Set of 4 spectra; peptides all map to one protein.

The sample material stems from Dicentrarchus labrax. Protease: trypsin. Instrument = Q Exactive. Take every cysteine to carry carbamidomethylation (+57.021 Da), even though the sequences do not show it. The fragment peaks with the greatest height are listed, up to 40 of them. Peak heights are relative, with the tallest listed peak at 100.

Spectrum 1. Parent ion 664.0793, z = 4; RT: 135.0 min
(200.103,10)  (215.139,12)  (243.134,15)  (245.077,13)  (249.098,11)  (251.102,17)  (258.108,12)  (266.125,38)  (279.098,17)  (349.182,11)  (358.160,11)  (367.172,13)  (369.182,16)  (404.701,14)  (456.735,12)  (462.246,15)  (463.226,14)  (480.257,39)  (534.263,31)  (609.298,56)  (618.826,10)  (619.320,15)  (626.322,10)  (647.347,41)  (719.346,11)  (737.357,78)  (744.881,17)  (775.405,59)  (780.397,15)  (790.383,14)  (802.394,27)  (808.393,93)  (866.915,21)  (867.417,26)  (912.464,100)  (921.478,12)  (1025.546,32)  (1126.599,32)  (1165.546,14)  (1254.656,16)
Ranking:
#1 HQTLEQALEDYAQTIHQLANSSR (prob. 99%)
Annotation: 349.182 y3, 463.226 y4, 534.263 y5, 647.347 y6, 775.405 y7, 912.464 y8, 456.735 y8++, 1025.546 y9, 1126.599 y10, 1254.656 y11, 744.881 y13++, 802.394 y14++, 866.915 y15++, 266.125 b2, 367.172 b3, 480.257 b4, 609.298 b5, 737.357 b6, 369.182 b6++, 808.393 b7, 404.701 b7++, 921.478 b8, 1165.546 b10, 618.826 y11-H2O++, 619.320 y11-NH3++, 249.098 b2-NH3, 462.246 b4-H2O, 719.346 b6-H2O, 790.383 b7-H2O, 780.397 a7, 200.103 internal QA, 215.139 internal TL, 243.134 internal LE, 245.077 internal ED, 251.102 internal DY-CO, 258.108 internal EQ, 279.098 internal DY, 358.160 internal LED, 867.417 y15++ M+1

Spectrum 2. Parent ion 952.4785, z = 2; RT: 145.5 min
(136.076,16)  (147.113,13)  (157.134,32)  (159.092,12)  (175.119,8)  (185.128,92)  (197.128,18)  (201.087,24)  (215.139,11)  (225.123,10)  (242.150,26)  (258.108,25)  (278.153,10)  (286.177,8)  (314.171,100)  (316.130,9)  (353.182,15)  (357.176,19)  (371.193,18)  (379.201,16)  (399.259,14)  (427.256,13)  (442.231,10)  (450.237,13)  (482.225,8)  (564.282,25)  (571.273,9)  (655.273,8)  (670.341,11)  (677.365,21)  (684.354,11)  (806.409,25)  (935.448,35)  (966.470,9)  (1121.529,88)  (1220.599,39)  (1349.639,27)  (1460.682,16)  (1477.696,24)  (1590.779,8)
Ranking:
#1 LAEIQEVWEELNATMK (prob. 99%)
Annotation: 147.113 y1, 278.153 y2, 379.201 y3, 450.237 y4, 564.282 y5, 677.365 y6, 806.409 y7, 935.448 y8, 1121.529 y9, 1220.599 y10, 1349.639 y11, 1477.696 y12, 1590.779 y13, 185.128 b2, 314.171 b3, 427.256 b4, 684.354 b6, 1460.682 y12-NH3, 157.134 a2, 286.177 a3, 399.259 a4, 201.087 internal AE, 242.150 internal IQ, 258.108 internal QE, 316.130 internal WE, 353.182 internal EIQ-H2O, 357.176 internal QEV, 371.193 internal EIQ, 442.231 internal AEIQ, 159.092 W immonium

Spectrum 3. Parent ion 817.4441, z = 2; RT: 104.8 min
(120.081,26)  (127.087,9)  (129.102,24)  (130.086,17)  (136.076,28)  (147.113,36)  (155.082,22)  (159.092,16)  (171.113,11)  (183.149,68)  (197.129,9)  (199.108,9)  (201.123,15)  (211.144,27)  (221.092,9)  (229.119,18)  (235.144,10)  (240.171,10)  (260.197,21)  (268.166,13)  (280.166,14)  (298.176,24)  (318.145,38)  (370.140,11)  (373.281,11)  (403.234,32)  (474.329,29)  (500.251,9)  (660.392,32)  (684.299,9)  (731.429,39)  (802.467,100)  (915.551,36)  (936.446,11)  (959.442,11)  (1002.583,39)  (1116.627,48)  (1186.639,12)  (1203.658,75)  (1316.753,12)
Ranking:
#1 YGPLSNSIAAGETLIK (prob. 99%)
Annotation: 147.113 y1, 260.197 y2, 373.281 y3, 474.329 y4, 660.392 y6, 731.429 y7, 802.467 y8, 915.551 y9, 1002.583 y10, 1116.627 y11, 1203.658 y12, 1316.753 y13, 221.092 b2, 318.145 b3, 129.102 y1-H2O, 130.086 y1-NH3, 1186.639 y12-NH3, 500.251 b5-H2O, 127.087 internal GP-CO, 155.082 internal GP, 183.149 internal PL-CO, 201.123 internal LS, 211.144 internal PL, 268.166 internal GPL, 280.166 internal PLS-H2O, 298.176 internal PLS, 136.076 Y immonium

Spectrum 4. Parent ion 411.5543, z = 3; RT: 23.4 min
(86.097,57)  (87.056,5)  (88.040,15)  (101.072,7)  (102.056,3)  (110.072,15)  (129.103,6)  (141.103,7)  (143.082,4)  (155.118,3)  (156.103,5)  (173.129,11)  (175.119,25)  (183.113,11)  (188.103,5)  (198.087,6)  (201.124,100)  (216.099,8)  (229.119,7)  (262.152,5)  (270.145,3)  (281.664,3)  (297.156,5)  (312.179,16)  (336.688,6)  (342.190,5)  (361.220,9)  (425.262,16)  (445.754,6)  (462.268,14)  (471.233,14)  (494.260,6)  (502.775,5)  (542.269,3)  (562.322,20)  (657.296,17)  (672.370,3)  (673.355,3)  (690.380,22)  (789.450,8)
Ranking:
#1 DLNTVQHLHR (prob. 99%)
Annotation: 175.119 y1, 312.179 y2, 425.262 y3, 562.322 y4, 281.664 y4++, 690.380 y5, 789.450 y6, 445.754 y7++, 502.775 y8++, 229.119 b2, 673.355 y5-NH3, 494.260 y8-NH3++, 88.040 a1, 201.124 a2, 188.103 internal NT-CO, 198.087 internal NT-H2O, 216.099 internal NT, 86.097 L/I immonium, 87.056 N immonium, 101.072 Q immonium, 110.072 H immonium

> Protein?
Spectrin beta chain (sptbn2, A0A8C4DBY1).